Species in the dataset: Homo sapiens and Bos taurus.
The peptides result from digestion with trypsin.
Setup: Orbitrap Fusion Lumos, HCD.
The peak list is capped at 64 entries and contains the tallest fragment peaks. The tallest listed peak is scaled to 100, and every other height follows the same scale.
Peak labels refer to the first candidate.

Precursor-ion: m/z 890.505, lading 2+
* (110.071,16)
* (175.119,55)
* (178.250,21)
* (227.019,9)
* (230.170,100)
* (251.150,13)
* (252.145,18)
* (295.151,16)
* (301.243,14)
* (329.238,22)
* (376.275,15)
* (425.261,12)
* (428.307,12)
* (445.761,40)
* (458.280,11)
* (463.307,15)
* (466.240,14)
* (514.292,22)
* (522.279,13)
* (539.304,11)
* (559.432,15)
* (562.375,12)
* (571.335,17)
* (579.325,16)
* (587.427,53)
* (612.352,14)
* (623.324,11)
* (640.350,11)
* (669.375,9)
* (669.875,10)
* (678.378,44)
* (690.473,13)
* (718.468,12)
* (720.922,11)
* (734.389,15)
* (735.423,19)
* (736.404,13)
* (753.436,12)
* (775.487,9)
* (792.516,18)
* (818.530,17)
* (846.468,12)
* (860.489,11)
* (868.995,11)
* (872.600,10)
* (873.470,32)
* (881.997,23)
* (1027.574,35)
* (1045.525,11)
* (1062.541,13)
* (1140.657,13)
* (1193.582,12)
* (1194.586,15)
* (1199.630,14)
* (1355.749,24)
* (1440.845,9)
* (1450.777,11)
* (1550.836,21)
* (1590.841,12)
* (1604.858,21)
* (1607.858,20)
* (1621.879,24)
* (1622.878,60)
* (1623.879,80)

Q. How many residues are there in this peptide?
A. It contains 11 residues.

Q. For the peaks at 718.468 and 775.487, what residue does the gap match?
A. The residue matching the gap of 57.019 is glycine (G), residue mass 57.021.

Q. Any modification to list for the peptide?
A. Yes. On the peptide: a TMT 6/10/11-plex tag on the N-terminus and a TMT 6/10/11-plex tag on K1.

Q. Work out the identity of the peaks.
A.
175.119 → y1 +R
425.261 → y3 +LH
539.304 → y4 +N
640.350 → y5 +T
753.436 → y6 +L
1062.541 → y9 +GDH
1193.582 → y10 +M
587.427 → b1 +[+229.1629]-K[+229.1629]
718.468 → b2 +M
775.487 → b3 +G
1027.574 → b5 +DH
514.292 → b5 2+
1140.657 → b6 +L
1355.749 → b8 +TN
678.378 → b8 2+
295.151 → y2-NH3
522.279 → y4-NH3
623.324 → y5-NH3
735.423 → y6-H2O
736.404 → y6-NH3
1045.525 → y9-NH3
612.352 → b7-H2O 2+
669.375 → b8-H2O 2+
559.432 → a1
690.473 → a2
881.997 → parent-NH3 2+
251.150 → internal HL
466.240 → internal HLTN
110.071 → imm H
230.170 → cleaved tag
669.875 → b8-H2O 2+ 13C
1194.586 → y10 13C

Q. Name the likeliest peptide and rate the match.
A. [+229.1629]-K[+229.1629]MGDHLTNLHR
Chance of being right: 99%

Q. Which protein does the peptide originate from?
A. Ferritin light chain (FTL, P02792, Homo sapiens), residues 144 to 154 (other genes whose proteins hold it: 1).

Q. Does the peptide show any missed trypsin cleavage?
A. Number missed: 1, directly after K1.

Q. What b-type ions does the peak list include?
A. b1, b2, b3, b5, b6 and b8.

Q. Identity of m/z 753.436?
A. The identity of the m/z 753.436 peak is y6: the last 6 residues (LTNLHR), charge 1+.